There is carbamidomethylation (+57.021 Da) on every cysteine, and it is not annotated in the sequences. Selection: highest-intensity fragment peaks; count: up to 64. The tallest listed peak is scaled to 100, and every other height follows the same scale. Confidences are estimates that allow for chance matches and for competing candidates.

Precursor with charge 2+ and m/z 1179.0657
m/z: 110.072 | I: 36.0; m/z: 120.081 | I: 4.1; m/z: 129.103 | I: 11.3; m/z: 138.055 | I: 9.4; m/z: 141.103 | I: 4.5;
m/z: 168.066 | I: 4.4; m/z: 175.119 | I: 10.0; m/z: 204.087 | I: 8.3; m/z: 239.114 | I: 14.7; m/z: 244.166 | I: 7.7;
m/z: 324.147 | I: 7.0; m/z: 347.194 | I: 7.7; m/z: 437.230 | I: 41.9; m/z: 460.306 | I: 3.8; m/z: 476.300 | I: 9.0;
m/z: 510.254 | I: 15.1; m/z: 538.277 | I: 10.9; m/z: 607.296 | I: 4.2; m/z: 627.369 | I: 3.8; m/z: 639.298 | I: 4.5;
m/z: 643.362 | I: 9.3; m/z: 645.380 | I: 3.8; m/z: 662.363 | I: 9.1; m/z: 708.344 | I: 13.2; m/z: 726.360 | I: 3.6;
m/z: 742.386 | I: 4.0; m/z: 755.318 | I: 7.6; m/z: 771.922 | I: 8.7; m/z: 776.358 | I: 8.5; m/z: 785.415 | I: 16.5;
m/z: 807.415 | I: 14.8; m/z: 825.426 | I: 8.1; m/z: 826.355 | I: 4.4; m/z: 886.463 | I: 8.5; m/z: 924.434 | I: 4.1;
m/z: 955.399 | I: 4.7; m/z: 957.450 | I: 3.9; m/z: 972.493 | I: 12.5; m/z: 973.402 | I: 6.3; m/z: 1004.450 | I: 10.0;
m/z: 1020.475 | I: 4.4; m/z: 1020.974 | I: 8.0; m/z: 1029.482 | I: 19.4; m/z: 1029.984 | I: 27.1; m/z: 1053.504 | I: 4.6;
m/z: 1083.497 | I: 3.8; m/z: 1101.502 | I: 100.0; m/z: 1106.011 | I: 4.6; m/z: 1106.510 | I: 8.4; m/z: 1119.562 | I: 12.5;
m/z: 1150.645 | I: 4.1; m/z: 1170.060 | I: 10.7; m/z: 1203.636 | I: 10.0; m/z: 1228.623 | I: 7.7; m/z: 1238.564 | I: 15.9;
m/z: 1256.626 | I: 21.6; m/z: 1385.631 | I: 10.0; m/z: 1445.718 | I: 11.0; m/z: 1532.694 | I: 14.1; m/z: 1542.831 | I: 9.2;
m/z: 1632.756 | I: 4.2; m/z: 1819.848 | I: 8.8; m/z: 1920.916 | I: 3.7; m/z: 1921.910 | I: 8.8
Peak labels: 347.194 = y3 +AEK, 510.254 = y4 +Y, 639.298 = y5 +E, 776.358 = y6 +H, 1004.450 = y8 +PM, 1101.502 = y9 +P, 1238.564 = y10 +H, 1385.631 = y11 +F, 1532.694 = y12 +F, 1819.848 = y15 +STV, 1029.482 = y17 2+ +HT, 437.230 = b3 +LWH, 538.277 = b4 +T, 726.360 = b6 +ST, 825.426 = b7 +V, 972.493 = b8 +F, 1119.562 = b9 +F, 1256.626 = b10 +H, 924.434 = b15 2+, 1106.011 = b18 2+ +YAE, 129.103 = y1-H2O, 1083.497 = y9-H2O, 1020.475 = y17-H2O 2+, 1020.974 = y17-NH3 2+, 607.296 = b5-H2O, 708.344 = b6-H2O, 807.415 = b7-H2O, 1228.623 = a10, 1170.060 = p-H2O 2+, 239.114 = int. HT, 324.147 = int. WH, 755.318 = int. PPMHEY, 110.072 = H immonium, 120.081 = F immonium, 1029.984 = y17 2+ 13C, 1106.510 = b18 2+ 13C
Top hit: LWHTSTVFFHPPMHEYAEK, 0.99
Mods: none; Calculated monoisotopic mass: 2356.1099 Da; Matched intensity: 73%; Cleavages seen: 14 of 18; Taxon: Homo sapiens

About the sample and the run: The origin of the sample is Homo sapiens. Peptides were generated by digestion with trypsin. The experiment used HCD for fragmentation.